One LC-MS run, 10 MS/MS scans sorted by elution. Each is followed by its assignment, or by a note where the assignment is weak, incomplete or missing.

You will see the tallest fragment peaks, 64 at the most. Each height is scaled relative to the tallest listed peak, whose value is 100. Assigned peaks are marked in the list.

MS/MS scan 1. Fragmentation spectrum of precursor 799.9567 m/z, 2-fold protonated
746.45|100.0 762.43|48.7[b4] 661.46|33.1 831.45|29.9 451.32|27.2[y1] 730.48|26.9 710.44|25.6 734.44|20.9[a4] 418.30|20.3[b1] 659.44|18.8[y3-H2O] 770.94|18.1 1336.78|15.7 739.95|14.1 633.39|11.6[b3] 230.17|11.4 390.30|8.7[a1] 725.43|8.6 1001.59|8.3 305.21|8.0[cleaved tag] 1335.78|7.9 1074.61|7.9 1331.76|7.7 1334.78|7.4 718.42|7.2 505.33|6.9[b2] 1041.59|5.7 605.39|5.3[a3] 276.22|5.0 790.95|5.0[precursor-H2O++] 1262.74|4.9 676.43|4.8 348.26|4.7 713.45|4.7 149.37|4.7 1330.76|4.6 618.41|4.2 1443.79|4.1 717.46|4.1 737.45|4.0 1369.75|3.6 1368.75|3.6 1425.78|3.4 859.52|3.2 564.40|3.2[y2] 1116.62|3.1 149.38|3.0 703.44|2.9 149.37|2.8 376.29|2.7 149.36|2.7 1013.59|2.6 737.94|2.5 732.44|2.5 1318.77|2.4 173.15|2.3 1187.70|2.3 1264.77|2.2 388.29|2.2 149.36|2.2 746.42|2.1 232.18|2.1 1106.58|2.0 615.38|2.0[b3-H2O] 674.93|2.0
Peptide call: (+304.21)-LSQEC(+57.02)P(+15.99)IK(+304.21), more likely than not

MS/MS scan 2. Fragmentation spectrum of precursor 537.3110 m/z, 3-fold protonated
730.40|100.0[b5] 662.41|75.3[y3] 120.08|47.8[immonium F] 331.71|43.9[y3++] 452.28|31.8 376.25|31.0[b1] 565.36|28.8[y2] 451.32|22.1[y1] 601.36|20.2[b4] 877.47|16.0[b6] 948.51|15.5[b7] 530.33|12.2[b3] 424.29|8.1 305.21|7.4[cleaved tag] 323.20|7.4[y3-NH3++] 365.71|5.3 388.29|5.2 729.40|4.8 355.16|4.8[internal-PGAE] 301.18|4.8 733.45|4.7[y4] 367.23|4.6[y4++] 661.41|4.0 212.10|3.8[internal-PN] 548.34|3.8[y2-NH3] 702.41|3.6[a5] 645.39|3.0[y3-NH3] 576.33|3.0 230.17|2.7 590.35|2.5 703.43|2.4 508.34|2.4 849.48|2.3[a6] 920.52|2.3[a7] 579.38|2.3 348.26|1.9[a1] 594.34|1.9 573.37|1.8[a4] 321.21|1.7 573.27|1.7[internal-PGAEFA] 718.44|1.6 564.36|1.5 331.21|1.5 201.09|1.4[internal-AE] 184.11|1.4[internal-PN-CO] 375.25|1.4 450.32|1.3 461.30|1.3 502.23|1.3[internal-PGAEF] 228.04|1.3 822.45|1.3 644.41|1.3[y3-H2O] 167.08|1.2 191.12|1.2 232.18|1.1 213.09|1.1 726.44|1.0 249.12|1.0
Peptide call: (+304.21)-APGAEFAPNK(+304.21), almost certain
Calculated monoisotopic mass: 1608.9121 Da
Bonds covered: 8 of 9
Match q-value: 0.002
Protein's organism: Homo sapiens
Order not fixed by the main ion series: P2-G3

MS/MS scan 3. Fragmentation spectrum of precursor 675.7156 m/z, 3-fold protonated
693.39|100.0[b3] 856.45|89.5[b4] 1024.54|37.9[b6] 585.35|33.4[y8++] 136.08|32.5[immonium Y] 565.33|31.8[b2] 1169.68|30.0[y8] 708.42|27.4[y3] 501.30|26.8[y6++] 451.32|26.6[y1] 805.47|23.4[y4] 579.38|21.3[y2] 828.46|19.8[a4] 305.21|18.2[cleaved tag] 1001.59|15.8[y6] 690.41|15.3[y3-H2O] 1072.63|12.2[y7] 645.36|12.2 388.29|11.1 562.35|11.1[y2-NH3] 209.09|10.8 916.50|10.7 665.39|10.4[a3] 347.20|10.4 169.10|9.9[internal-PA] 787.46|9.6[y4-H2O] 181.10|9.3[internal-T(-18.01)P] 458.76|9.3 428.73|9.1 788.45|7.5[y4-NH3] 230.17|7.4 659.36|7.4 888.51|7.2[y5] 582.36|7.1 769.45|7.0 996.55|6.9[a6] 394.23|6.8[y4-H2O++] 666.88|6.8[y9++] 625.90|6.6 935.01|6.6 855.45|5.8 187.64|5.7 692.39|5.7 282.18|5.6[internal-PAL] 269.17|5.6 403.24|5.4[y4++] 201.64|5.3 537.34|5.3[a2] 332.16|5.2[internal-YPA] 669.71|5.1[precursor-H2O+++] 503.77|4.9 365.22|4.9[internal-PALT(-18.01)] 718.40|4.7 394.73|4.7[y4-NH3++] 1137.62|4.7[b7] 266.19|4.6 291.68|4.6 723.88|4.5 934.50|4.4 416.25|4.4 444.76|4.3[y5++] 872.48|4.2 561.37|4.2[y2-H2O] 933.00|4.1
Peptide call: (+304.21)-PYQYPALT(-18.01)PEQK(+304.21), highly likely
Calculated monoisotopic mass: 2024.1228 Da
Bonds covered: 10 of 11
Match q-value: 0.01
Protein's organism: Homo sapiens
Order not fixed by the main ion series: P1-Y2

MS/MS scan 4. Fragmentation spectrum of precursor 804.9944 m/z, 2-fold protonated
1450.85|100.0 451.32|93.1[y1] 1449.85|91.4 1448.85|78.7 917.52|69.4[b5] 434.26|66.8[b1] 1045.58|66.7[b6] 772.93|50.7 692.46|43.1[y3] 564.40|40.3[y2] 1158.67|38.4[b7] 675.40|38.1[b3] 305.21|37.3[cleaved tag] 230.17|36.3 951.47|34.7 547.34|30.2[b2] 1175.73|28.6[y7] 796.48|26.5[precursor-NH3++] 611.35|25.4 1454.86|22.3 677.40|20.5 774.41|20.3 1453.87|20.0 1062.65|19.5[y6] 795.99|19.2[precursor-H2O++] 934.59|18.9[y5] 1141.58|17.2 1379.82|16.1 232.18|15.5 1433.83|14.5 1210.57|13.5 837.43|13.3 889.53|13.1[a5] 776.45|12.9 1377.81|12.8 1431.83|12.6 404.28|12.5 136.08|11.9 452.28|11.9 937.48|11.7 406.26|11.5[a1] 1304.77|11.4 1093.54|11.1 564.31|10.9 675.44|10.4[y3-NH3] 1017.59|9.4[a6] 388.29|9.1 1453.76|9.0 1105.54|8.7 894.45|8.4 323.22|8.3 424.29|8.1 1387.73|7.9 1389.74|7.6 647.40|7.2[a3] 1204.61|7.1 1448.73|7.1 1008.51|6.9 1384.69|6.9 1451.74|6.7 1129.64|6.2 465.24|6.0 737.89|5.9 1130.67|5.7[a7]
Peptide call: (+304.21)-ELQEIQLK(+304.21), about even; else (+304.21)-EIQEIQLK(+304.21), about even

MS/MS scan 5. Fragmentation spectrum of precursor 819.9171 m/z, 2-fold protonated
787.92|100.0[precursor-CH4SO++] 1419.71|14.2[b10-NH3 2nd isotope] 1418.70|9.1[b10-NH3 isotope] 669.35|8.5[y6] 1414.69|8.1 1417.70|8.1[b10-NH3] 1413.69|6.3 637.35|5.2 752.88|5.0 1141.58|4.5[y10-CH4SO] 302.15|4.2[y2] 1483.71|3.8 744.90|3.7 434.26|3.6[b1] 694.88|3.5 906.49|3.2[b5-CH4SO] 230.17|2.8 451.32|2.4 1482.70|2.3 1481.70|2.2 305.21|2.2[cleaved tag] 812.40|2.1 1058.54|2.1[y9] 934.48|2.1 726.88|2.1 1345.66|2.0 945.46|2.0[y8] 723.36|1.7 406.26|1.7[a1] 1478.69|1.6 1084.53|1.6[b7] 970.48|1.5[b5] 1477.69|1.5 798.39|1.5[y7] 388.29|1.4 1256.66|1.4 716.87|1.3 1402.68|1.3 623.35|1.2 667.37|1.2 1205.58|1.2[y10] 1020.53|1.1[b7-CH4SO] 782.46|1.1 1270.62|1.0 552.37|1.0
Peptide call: (+304.21)-EM(+15.99)LFEGGPRPW, highly likely
Calculated monoisotopic mass: 1637.8197 Da
Bonds covered: 7 of 10
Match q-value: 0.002
Protein's organism: Homo sapiens
Order not fixed by the main ion series: P8-R9, P10-W11

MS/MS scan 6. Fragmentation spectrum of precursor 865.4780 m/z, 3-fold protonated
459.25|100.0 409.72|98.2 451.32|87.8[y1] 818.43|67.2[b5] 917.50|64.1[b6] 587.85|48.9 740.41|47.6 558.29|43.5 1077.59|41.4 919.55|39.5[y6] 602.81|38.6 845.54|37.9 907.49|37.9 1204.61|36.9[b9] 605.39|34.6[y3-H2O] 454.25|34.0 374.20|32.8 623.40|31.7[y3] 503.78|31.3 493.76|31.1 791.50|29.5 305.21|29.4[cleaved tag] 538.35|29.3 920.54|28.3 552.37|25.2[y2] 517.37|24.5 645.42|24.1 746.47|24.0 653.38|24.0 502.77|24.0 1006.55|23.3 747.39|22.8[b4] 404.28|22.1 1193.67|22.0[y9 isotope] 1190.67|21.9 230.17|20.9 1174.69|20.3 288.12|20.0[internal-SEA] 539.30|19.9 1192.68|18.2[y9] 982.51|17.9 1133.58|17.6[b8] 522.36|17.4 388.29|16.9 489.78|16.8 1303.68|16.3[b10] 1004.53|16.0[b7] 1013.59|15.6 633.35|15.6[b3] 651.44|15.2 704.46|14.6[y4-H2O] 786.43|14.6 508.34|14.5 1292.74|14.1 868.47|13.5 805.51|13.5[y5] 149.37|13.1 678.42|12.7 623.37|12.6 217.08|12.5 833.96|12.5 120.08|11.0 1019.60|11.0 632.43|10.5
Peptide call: (+304.21)-EQANAVSEAVVSSVNT(-18.01)VATK(+304.21), about even

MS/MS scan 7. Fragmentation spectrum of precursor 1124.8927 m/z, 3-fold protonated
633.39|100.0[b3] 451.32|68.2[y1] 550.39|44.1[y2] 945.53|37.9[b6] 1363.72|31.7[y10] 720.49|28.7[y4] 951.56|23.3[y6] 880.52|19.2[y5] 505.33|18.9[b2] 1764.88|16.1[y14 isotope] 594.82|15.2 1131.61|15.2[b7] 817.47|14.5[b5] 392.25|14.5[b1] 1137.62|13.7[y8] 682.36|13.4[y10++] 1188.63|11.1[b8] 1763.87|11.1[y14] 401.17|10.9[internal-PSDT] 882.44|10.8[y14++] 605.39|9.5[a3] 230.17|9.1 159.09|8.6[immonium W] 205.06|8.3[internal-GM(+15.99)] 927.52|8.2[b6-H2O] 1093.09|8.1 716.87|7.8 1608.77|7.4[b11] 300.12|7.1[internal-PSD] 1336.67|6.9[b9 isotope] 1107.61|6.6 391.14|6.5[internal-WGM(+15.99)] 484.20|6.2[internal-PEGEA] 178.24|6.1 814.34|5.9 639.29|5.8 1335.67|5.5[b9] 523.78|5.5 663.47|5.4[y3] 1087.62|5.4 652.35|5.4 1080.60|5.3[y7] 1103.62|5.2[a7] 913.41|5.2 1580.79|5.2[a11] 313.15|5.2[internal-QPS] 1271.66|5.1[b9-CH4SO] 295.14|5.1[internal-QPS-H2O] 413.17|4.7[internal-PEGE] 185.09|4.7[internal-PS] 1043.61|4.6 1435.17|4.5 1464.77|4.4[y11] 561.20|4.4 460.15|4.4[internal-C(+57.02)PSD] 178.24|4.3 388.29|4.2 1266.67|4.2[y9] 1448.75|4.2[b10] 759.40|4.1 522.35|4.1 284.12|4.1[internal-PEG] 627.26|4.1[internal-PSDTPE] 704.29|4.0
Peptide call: (+304.21)-SLQPSQWGM(+15.99)LC(+57.02)PSDTPEGEAC(+57.02)GLVK(+304.21) at M+1, almost certain
Calculated monoisotopic mass: 3370.6493 Da
Bonds covered: 21 of 24
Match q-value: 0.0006
Protein's organism: Homo sapiens
Order not fixed by the main ion series: P4-S5, P12-D14

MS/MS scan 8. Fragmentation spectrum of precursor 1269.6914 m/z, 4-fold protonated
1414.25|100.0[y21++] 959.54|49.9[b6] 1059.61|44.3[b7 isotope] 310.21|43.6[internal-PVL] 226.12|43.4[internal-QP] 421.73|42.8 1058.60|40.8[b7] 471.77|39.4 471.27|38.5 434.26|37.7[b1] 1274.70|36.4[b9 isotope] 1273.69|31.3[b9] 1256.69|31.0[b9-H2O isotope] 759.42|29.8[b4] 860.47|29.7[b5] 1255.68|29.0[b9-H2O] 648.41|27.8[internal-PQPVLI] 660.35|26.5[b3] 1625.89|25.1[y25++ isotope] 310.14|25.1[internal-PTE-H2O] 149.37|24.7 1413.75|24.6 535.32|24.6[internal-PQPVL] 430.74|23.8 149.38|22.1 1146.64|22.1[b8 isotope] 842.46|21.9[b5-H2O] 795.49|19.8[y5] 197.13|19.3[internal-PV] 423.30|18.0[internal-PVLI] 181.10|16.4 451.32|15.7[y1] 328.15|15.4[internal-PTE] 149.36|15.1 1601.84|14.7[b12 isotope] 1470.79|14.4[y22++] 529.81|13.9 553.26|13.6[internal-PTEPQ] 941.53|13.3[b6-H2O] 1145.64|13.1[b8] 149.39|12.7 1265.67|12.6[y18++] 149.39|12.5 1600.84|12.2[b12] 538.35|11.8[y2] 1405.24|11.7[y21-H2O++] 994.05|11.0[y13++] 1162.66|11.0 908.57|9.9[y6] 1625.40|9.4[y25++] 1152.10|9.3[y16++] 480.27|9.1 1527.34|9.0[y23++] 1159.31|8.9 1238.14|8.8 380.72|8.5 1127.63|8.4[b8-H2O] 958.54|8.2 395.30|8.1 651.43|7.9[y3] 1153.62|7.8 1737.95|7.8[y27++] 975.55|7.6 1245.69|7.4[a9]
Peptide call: (+304.21)-EPEVTVVSQPTEPQPVLIPSININSDSGEN(+0.98)K(+304.21)EEIGSLSK(+304.21) at M+1, about even; else (+304.21)-EPEVTVVSQPTEPQPVLIPSININ(+0.98)SDSGENK(+304.21)EEIGSLSK(+304.21) at M+1, less likely; else (+304.21)-EPEVTVVSQPTEPQPVLIPSININSDSGENK(+304.21)EEIGSLSK(+304.21) at M+2, less likely
Protein's organism: Homo sapiens

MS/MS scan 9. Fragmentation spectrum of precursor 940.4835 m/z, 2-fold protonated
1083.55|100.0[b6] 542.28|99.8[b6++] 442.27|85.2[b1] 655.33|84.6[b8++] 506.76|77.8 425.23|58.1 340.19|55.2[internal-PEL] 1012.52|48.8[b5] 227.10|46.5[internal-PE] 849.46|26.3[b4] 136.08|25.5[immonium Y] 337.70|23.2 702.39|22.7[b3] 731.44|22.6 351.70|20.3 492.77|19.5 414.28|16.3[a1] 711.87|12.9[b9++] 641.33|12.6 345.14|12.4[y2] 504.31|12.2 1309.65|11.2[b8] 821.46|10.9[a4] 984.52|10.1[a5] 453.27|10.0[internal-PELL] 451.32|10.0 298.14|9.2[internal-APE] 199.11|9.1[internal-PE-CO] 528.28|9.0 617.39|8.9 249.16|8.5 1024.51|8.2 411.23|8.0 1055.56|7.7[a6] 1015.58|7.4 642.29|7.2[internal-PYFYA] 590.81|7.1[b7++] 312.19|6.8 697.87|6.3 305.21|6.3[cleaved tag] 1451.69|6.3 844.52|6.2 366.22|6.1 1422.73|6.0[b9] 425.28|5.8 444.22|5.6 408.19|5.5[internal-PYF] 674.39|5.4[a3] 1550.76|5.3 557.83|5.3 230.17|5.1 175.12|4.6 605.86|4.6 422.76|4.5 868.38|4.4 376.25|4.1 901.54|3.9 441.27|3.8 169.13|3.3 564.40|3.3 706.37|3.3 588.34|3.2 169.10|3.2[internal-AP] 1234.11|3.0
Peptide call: (+304.21)-HPYFYAPELLYY, almost certain
Calculated monoisotopic mass: 1878.9517 Da
Bonds covered: 9 of 11
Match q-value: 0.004
Protein's organism: Bos taurus
Order not fixed by the main ion series: P2-Y3

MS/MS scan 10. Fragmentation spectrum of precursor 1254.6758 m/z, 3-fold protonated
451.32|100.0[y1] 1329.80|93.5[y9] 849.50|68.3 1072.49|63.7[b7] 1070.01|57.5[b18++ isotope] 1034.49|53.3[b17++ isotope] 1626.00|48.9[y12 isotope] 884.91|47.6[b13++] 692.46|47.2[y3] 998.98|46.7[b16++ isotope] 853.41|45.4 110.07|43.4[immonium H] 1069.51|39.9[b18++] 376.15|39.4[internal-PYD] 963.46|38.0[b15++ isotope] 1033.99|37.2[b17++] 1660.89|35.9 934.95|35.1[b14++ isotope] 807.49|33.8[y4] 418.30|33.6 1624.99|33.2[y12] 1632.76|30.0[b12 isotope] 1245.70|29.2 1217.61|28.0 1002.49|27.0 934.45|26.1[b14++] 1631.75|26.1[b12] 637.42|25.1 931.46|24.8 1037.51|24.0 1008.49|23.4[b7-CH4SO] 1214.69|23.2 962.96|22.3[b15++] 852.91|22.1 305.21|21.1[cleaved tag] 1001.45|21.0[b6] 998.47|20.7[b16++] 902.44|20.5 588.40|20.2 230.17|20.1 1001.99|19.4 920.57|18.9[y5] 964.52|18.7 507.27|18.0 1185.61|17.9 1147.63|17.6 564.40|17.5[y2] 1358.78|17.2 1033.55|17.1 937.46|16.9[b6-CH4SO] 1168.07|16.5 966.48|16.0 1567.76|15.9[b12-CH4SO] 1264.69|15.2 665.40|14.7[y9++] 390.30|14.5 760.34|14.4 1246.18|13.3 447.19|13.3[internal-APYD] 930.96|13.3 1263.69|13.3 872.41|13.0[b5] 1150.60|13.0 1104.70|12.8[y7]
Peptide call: (+304.21)-M(+15.99)GYAEEAPYDAIHVGAAAPVVPQALIDQLK(+304.21), almost certain
Calculated monoisotopic mass: 3760.9995 Da
Bonds covered: 17 of 29
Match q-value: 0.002
Protein's organism: Homo sapiens
Order not fixed by the main ion series: M1-E5, P8-I12, P19-V21, P22-Q23, A24-L25

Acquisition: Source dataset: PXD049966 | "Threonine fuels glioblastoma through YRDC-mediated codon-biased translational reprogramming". Organism(s): Homo sapiens. The study asks how threonine and the tRNA t6A-modifying enzyme YRDC support elevated translation in glioblastoma stem cells. Proteomes of patient-derived glioblastoma stem cells grown in control or threonine-altered medium were compared using multiplexed TMTpro labelling. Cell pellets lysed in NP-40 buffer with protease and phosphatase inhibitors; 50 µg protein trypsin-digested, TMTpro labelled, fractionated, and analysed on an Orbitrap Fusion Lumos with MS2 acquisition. Recorded for this sample: strain: GSC456; material: glioblastoma stem cells; health: glioblastoma; fraction: 04. Enzyme: trypsin. MS/MS on Orbitrap Fusion Lumos, fragmentation by HCD.